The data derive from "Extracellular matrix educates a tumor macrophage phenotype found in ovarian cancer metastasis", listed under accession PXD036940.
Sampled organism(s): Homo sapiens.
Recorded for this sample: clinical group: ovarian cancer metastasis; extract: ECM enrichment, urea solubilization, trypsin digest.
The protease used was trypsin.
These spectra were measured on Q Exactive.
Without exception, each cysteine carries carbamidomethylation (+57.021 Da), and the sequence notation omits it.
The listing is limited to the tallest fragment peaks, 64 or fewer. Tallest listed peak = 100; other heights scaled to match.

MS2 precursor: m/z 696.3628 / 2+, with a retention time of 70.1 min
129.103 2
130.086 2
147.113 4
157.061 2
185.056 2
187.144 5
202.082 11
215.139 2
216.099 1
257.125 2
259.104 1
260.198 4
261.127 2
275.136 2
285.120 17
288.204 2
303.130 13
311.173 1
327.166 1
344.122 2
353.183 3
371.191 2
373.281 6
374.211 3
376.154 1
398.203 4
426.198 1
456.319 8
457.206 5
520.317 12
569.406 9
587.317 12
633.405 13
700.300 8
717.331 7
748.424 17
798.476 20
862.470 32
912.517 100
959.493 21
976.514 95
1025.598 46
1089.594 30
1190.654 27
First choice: SNTLNNDIM[+15.9949]LIK [99%]
Mods: oxidation on M9
Formula: C58H102N16O21S
Calculated mass: 1390.7126 Da
Precursor mass error: -1.1 ppm
Intensity explained: 95%
Source protein: Serine protease 1 (PRSS1, P00760)
Protein positions: 101-112
Neutral mass: 1390.711 Da
Residues whose order the peaks leave open: S1-N2
Ion assignments:
| m/z | ion |
|---|---|
| 129.103 | y1-18 |
| 130.086 | y1-17 |
| 147.113 | y1 |
| 185.056 | b2-17 |
| 187.144 | internal-TL-28 |
| 202.082 | b2 |
| 215.139 | internal-TL |
| 216.099 | internal-NT |
| 260.198 | y2 |
| 261.127 | internal-IM[+15.9949] |
| 275.136 | a3 |
| 285.120 | b3-18 |
| 303.130 | b3 |
| 344.122 | internal-NND |
| 373.281 | y3 |
| 374.211 | internal-IM[+15.9949]L |
| 376.154 | internal-DIM[+15.9949] |
| 398.203 | b4-18 |
| 456.319 | y4-64 |
| 457.206 | internal-LNND |
| 520.317 | y4 |
| 569.406 | y5-64 |
| 587.317 | y10-17^2 |
| 633.405 | y5 |
| 748.424 | y6 |
| 798.476 | y7-64 |
| 862.470 | y7 |
| 912.517 | y8-64 |
| 959.493 | y8-17 |
| 976.514 | y8 |
| 1025.598 | y9-64 |
| 1089.594 | y9 |
| 1190.654 | y10 |